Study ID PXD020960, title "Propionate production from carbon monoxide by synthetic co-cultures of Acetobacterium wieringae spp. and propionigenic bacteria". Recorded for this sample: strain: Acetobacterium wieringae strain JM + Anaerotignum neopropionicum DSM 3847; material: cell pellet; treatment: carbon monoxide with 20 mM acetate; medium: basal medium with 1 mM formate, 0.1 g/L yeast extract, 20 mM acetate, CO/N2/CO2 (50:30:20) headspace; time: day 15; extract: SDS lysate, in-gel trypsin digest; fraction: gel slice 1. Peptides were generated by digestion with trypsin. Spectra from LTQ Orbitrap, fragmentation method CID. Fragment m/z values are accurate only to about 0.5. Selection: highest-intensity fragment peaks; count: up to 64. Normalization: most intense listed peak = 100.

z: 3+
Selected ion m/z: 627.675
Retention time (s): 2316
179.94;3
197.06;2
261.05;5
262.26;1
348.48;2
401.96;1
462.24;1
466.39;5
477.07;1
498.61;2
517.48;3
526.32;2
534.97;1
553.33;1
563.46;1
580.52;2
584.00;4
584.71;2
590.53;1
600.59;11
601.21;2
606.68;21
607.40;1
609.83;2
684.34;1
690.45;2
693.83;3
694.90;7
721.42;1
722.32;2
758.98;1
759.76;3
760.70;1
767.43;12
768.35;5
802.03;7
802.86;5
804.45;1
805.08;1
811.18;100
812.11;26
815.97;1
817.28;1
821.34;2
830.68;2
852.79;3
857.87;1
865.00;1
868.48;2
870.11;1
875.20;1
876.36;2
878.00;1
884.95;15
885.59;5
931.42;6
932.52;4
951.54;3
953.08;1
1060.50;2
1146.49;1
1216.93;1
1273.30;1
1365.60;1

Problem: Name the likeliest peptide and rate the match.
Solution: LM[+15.9949]SFLNVETAEIIKEK
P(correct): 0.99

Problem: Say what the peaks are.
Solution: 261.05 is b(2), 466.39 is y(8)^2, 580.52 is y(10)^2, 693.83 is y(12)^2, 767.43 is y(13)^2, 802.03 is y(14)-H2O^2, 811.18 is y(14)^2, 884.95 is y(15)^2, 931.42 is y(8), 932.52 is y(8) isotope, 1060.50 is y(9)

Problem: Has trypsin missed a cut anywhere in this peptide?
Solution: 1, located after K14.

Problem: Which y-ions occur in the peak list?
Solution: y8, y9, y10, y12, y13, y14 and y15.

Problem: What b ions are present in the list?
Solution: b2.

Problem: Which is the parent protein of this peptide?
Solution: R-phenyllactate dehydratase subunit alpha (fldB, A0A136WE19, Anaerotignum neopropionicum), residues 365 to 380.